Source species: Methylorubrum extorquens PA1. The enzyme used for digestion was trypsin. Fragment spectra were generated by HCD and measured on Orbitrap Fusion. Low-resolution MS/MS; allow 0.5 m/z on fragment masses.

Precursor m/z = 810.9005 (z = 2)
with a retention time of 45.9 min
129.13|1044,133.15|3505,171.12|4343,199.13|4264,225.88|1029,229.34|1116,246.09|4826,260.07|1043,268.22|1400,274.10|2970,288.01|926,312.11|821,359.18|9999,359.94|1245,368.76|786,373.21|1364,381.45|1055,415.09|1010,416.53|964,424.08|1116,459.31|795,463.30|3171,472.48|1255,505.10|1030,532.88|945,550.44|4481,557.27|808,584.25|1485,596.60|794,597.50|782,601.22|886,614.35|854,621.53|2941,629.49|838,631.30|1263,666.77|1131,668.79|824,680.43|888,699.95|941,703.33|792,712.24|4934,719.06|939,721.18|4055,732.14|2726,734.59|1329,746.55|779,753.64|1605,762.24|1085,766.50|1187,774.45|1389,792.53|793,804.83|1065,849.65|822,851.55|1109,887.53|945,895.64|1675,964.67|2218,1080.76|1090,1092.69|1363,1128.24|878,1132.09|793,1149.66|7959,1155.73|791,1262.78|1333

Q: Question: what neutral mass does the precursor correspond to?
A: The calculation (m/z − 1.00728) × 2 returns 1619.786 Da.

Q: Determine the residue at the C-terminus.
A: It is lysine (K).

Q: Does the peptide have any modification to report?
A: Yes: carbamidomethylation on C3.

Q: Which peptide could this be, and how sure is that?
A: VVC(+57.02)LGQDDIASTTNK 0.99

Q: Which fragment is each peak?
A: 359.18: b3; 1149.66: y11; 712.24: y13^2+; 550.44: y5; 171.12: a2; 199.13: b2; 463.30: y4; 621.53: y6; 964.67: y9; 1092.69: y10; 1262.78: y12; 734.59: y7; 472.48: b4; 129.13: y1-H2O; 887.53: b8; 629.49: a6; 849.65: y8